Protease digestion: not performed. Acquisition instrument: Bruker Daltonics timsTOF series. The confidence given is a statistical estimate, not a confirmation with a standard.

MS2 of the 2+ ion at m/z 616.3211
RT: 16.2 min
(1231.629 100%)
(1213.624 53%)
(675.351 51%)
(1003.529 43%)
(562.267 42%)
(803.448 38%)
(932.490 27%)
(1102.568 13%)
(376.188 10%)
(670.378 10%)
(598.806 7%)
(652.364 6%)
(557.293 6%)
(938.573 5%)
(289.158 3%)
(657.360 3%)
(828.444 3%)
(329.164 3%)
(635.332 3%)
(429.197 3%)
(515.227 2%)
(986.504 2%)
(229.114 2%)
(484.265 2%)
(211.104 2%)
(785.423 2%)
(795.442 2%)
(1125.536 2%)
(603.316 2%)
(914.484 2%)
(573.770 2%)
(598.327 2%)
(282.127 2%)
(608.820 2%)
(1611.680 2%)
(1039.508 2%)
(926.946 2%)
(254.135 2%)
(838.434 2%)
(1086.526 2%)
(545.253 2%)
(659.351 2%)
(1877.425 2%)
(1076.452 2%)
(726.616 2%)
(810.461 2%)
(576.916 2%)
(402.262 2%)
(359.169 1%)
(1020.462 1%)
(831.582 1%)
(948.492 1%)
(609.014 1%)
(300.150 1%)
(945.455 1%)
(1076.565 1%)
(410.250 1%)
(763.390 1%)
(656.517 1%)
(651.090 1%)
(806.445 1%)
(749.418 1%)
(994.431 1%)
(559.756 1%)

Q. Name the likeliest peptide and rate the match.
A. EVAEKIWSNR (0.99)

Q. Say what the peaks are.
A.
b2-H2O: 211.104
b2: 229.114
y2: 289.158
b3: 300.150
y5-H2O^2: 329.164
y3-NH3: 359.169
y3: 376.188
b4: 429.197
y4-NH3: 545.253
b5: 557.293
y4: 562.267
b6-H2O: 652.364
y5-H2O: 657.360
b6: 670.378
y5: 675.351
y6-H2O: 785.423
y6: 803.448
b7-H2O: 838.434
y7-H2O: 914.484
y7: 932.490
y8-NH3: 986.504
y8: 1003.529
b9-H2O: 1039.508
y9: 1102.568
precursor: 1231.629